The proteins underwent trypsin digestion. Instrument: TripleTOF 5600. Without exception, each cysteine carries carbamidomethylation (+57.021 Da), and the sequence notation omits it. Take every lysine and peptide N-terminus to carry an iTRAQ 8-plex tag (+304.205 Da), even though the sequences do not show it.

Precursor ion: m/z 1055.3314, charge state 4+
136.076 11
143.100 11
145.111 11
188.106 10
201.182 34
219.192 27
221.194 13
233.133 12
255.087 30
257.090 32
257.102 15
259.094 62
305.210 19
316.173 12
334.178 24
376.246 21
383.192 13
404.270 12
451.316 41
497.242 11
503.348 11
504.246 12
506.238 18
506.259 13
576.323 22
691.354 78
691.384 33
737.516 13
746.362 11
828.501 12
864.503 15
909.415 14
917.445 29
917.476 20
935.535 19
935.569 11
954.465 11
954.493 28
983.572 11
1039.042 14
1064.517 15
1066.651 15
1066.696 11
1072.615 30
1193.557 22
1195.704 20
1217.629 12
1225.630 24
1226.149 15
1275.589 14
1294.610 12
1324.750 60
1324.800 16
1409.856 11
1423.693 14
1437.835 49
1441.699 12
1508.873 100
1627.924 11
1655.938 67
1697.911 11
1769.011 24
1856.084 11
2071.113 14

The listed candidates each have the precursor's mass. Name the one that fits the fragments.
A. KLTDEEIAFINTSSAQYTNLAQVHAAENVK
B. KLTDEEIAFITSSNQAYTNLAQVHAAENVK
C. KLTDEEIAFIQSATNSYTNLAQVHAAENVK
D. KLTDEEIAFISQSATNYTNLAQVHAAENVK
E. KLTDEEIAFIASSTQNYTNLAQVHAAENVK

D, which is KLTDEEIAFISQSATNYTNLAQVHAAENVK. Number of matched b and y ions: 14 for A, 13 for B, 13 for C, 16 for D and 13 for E.

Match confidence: high, 99%
Fragment ions: {"y1": 451.316, "y5": 864.503, "y6": 935.535, "y7": 1072.615, "y16^2": 1039.042, "y20^2": 1225.630, "b1": 737.516, "b4": 1066.651, "b5": 1195.704, "b6": 1324.750, "b7": 1437.835, "b8": 1508.873, "b9": 1655.938, "b10": 1769.011, "b11": 1856.084, "b13": 2071.113, "b12-H2O^2": 983.572, "imm. Y": 136.076, "intact tag": 305.210}